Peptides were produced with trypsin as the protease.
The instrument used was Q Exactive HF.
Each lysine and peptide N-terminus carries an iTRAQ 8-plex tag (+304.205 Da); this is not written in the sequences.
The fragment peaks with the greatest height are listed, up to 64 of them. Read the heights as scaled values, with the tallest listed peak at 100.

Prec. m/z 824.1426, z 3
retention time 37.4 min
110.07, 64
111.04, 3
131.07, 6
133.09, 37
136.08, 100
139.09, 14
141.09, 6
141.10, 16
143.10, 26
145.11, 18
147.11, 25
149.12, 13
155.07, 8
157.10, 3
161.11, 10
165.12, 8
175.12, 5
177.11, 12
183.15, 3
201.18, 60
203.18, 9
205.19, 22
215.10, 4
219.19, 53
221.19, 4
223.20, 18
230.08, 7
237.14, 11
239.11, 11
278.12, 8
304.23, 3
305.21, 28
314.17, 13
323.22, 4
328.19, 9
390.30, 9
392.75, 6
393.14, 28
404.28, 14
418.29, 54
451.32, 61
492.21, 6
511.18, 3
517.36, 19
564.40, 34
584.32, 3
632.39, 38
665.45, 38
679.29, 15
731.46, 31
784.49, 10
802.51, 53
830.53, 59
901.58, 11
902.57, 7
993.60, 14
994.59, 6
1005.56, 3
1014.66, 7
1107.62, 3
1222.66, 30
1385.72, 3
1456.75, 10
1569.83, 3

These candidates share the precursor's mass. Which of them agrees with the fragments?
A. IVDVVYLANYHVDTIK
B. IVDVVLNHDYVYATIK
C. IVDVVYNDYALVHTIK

C - IVDVVYNDYALVHTIK.

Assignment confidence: 99%
Assigned peaks: immonium H = 110.07 | immonium Y = 136.08 | internal-VD = 215.10 | internal-ND = 230.08 | internal-VH = 237.14 | internal-HT = 239.11 | whole tag = 305.21 | internal-VDV = 314.17 | a(1) = 390.30 | y(4)-H2O^2 = 392.75 | internal-YND = 393.14 | b(1) = 418.29 | y(1) = 451.32 | internal-VYND = 492.21 | b(2) = 517.36 | y(2) = 564.40 | b(3) = 632.39 | y(3) = 665.45 | b(4) = 731.46 | y(4)-H2O = 784.49 | y(4) = 802.51 | b(5) = 830.53 | y(5) = 901.58 | b(6) = 993.60 | y(6) = 1014.66 | b(7) = 1107.62 | b(8) = 1222.66 | b(9) = 1385.72 | b(10) = 1456.75 | b(11) = 1569.83